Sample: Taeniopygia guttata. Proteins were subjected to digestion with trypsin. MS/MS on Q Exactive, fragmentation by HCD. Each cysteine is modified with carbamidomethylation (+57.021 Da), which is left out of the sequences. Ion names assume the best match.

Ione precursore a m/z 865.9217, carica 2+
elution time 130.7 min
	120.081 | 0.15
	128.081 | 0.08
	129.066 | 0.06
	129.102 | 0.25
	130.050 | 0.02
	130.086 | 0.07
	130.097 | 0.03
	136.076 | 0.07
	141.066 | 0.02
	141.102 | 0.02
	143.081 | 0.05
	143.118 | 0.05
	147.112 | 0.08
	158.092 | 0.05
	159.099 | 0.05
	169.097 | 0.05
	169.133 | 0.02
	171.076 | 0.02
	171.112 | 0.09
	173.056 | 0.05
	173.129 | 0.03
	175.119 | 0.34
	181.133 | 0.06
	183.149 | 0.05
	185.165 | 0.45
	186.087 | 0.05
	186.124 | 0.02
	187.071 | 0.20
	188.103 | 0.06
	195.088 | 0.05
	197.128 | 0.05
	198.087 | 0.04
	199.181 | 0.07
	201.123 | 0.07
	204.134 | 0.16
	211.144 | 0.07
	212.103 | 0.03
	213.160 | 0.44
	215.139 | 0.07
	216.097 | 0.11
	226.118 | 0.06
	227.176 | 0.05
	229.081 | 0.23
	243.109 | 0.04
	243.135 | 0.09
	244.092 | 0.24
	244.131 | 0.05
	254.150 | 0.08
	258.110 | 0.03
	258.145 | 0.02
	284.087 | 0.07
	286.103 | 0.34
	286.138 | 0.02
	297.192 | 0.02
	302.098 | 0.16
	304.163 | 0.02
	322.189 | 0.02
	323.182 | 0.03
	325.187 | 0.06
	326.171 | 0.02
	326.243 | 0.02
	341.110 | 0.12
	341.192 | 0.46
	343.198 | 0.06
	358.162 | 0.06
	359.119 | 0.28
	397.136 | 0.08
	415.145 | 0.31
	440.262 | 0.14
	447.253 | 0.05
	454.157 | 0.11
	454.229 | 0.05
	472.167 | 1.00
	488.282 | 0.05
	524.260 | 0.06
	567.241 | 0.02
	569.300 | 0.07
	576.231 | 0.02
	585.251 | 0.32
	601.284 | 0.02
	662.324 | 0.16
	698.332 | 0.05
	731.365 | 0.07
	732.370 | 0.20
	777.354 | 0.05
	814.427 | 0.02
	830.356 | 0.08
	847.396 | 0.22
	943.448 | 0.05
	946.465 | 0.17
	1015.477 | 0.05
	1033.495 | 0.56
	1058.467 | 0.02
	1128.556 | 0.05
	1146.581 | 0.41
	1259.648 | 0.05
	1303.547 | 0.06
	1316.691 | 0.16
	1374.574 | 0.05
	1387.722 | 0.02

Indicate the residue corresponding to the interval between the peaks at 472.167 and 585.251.
Observed 113.084, residue mass 113.084, matched to leucine or isoleucine (L/I).

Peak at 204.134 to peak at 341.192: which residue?
Taking the difference yields 137.058, in agreement with histidine (H), residue mass 137.059.

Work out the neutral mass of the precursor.
Multiplying (m/z − 1.00728) by 2 gives a neutral mass of 1729.829 Da.

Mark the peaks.
y1 +K = 147.112; y2 +G = 204.134; y3 +H = 341.192; y4 +V = 440.262; y5 +E = 569.300; y6 +Y = 732.370; y7 +D = 847.396; y8 +V = 946.465; y9 +S = 1033.495; y10 +L = 1146.581; y11 +L = 1259.648; y12 +G = 1316.691; b2 +(ac)-AD = 229.081; b3 +G = 286.103; b4 +E = 415.145; b5 +G = 472.167; b6 +L = 585.251; b7 +L = 698.332; y1-H2O = 129.102; y1-NH3 = 130.086; y2-H2O = 186.124; y3-H2O = 323.182; y9-H2O = 1015.477; y10-H2O = 1128.556; b4-H2O = 397.136; b5-H2O = 454.157; b6-H2O = 567.241; a3 = 258.110; internal-GL-CO = 143.118; internal-GL = 171.112; internal-DG = 173.056; internal-LS-CO = 173.129; internal-GE = 187.071; internal-HG = 195.088; internal-LL-CO = 199.181; internal-LS = 201.123; internal-LL = 227.176; internal-GEG = 244.092; internal-DGE-H2O = 284.087; internal-DGE = 302.098; internal-DGEG = 359.119; immonium Y = 136.076

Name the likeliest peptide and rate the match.
1. (ac)-ADGEGLLSVDYEVHGK, probability 90%

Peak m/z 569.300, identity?
Ion y5 is the peak at m/z 569.300: the last 5 residues (EVHGK), charge 1+.

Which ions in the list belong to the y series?
y1, y2, y3, y4, y5, y6, y7, y8, y9, y10, y11 and y12.

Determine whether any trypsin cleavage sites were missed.
Zero.

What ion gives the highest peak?
m/z 472.167: b5, the first 5 residues (ADGEG), charge 1+.